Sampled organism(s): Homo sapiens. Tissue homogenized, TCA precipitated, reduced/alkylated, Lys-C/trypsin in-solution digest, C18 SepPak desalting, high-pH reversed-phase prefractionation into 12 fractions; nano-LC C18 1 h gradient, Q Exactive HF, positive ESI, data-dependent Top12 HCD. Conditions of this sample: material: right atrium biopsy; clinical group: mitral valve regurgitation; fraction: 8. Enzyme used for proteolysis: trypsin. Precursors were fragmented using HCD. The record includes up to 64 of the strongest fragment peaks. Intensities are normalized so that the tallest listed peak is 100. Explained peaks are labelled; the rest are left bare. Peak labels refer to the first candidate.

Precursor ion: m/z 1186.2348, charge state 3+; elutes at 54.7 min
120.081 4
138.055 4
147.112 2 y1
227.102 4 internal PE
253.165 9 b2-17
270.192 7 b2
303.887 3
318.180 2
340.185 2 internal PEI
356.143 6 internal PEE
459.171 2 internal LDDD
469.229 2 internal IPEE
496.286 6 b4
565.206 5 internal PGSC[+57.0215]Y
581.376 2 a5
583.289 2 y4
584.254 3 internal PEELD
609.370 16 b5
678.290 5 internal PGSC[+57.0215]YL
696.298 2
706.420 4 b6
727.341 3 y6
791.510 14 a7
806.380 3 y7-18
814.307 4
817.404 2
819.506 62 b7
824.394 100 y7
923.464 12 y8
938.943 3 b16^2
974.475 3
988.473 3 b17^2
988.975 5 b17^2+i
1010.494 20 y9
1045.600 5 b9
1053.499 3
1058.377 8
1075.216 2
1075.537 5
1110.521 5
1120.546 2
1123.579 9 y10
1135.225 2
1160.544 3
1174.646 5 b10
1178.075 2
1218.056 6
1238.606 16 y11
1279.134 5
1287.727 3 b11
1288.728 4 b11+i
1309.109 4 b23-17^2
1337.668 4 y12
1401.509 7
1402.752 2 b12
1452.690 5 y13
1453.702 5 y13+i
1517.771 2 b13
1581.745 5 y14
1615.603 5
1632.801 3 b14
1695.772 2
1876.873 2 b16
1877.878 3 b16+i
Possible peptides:
1. IRPEIPIPEELDDDEDVEDVDLSVPGSC[+57.0215]YLK (confidence 0.99)
Formula: C154H242N36O58S | Monoisotopic mass: 3555.6814 Da | Error: +0.3 ppm | Explained intensity: 83% | Bonds covered: 23 of 30 | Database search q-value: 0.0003